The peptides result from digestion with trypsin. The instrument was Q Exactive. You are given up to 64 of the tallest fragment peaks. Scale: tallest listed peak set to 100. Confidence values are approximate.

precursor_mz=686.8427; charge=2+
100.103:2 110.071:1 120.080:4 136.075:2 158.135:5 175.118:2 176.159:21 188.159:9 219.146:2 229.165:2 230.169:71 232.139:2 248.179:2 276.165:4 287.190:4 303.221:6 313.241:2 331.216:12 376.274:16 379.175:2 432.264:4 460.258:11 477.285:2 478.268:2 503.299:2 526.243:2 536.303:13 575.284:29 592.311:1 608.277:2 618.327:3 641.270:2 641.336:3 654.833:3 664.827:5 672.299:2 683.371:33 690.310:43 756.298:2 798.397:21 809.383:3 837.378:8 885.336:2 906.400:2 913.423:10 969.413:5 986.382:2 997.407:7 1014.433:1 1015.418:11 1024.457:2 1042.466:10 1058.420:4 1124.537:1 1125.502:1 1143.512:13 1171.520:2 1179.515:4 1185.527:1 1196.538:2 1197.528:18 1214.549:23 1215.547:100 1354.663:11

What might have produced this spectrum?
(tmt)-TEDDFC(cam)K(tmt) [99%]

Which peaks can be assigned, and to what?
imm(F) (120.080); whole tag (230.169); a1 (303.221); b1 (331.216); y1 (376.274); a2 (432.264); b2 (460.258); y2 (536.303); b3 (575.284); b4-H2O (672.299); y3 (683.371); b4 (690.310); y4 (798.397); a5 (809.383); b5 (837.378); y5 (913.423); a6 (969.413); b6 (997.407); y6-H2O (1024.457); y6 (1042.466)

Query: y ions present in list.
y1, y2, y3, y4, y5 and y6.